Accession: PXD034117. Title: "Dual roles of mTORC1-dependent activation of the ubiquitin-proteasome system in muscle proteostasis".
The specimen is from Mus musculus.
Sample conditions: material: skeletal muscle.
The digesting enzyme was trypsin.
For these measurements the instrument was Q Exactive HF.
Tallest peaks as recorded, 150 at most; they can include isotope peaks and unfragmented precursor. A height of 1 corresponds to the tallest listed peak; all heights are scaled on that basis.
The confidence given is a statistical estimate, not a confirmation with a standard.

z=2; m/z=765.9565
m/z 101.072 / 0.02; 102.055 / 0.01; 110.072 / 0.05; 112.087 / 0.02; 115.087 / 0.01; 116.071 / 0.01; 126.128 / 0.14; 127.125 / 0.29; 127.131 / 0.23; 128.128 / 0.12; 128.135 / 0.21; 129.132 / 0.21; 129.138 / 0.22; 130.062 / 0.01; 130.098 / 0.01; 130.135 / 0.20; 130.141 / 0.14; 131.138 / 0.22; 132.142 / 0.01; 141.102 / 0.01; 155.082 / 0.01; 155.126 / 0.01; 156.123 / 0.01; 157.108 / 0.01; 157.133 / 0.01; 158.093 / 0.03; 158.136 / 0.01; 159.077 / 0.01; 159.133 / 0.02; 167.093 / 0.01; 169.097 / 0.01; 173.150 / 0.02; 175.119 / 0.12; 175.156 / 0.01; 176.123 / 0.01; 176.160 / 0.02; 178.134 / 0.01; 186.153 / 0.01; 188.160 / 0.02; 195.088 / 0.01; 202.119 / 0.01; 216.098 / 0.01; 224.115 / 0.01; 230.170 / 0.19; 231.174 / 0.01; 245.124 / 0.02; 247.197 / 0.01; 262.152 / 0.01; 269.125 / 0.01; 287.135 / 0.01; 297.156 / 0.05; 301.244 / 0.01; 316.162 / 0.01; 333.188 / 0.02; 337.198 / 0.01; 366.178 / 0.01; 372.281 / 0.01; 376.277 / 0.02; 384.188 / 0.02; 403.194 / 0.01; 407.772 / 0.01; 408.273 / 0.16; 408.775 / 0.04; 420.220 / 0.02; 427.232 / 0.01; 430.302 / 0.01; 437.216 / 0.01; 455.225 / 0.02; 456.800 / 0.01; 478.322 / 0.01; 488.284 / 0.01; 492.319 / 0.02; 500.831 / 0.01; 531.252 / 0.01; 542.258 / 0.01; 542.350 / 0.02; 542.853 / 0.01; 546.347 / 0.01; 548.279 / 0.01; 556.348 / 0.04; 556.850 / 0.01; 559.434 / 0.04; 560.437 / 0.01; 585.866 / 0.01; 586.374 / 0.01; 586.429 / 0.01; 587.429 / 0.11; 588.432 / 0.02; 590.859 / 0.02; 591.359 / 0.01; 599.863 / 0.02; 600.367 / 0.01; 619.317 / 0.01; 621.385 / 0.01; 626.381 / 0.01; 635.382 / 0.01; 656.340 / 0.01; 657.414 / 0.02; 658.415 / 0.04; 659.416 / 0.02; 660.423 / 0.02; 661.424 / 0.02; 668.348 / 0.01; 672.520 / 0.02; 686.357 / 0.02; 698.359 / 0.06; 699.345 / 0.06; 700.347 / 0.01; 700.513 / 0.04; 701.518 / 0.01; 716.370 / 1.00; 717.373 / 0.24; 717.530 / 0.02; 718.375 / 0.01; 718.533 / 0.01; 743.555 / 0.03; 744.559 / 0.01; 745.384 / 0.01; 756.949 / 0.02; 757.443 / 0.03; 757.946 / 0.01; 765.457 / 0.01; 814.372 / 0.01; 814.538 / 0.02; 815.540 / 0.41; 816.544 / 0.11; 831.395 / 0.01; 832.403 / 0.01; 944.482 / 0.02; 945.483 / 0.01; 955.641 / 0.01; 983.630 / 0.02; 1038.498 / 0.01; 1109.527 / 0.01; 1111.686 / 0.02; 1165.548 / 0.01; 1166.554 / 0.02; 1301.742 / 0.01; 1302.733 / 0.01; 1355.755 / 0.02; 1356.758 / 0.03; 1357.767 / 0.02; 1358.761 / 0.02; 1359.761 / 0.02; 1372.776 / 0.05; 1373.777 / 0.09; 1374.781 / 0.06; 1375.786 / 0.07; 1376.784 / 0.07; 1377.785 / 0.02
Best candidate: (tmt)-K(tmt)LDPAQSASR, probability 99%
Modified residues: a TMT 6/10/11-plex tag on the N-terminus and a TMT 6/10/11-plex tag on K1
Elemental formula: C60[13C]8H117N17[15N]2O20
Monoisotopic mass: 1529.8931 Da
Intensity explained: 78%
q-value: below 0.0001
Protein match: Spectrin alpha chain, non-erythrocytic 1 (Sptan1, P16546)
Position in protein: 1023-1032
Species: Mus musculus
Order taken from the database: none
Labelled peaks: 101.072 [imm. Q] | 112.087 [imm. R-NH3] | 126.128 [tag reporter] | 127.125 [tag reporter] | 127.131 [tag reporter] | 128.128 [tag reporter] | 128.135 [tag reporter] | 129.132 [tag reporter] | 129.138 [tag reporter] | 130.135 [tag reporter] | 130.141 [tag reporter] | 131.138 [tag reporter] | 132.142 [tag reporter isotope] | 141.102 [int. PA-CO] | 157.108 [y1-H2O] | 158.093 [y1-NH3] | 159.077 [int. SA] | 169.097 [int. PA] | 175.119 [y1] | 176.123 [y1 isotope] | 216.098 [int. QS] | 230.170 [tag ion] | 231.174 [tag ion isotope] | 245.124 [y2-NH3] | 262.152 [y2] | 269.125 [int. AQS-H2O] | 287.135 [int. AQS] | 297.156 [int. PAQ] | 316.162 [y3-NH3] | 333.188 [y3] | 384.188 [int. PAQS] | 403.194 [y4-NH3] | 420.220 [y4] | 455.225 [int. PAQSA] | 492.319 [b5++] | 531.252 [y5-NH3] | 542.258 [int. PAQSAS] | 548.279 [y5] | 556.348 [b6++] | 556.850 [b6++ isotope] | 559.434 [a1] | 560.437 [a1 isotope] | 587.429 [b1] | 588.432 [b1 isotope] | 590.859 [b7-H2O++] | 591.359 [b7-H2O++ isotope] | 599.863 [b7++] | 600.367 [b7++ isotope] | 619.317 [y6] | 626.381 [b8-H2O++] | 635.382 [b8++] | 672.520 [a2] | 698.359 [y7-H2O] | 699.345 [y7-NH3] | 700.347 [y7-NH3 isotope] | 700.513 [b2] | 701.518 [b2 isotope] | 716.370 [y7] | 717.373 [y7 isotope] | 718.375 [y7 2nd isotope] | 756.949 [precursor-H2O++] | 757.443 [precursor-NH3++] | 757.946 [precursor-NH3++ isotope] | 814.372 [y8-NH3] | 815.540 [b3] | 816.544 [b3 isotope] | 831.395 [y8] | 832.403 [y8 isotope] | 944.482 [y9] | 945.483 [y9 isotope] | 955.641 [a5] | 983.630 [b5] | 1111.686 [b6]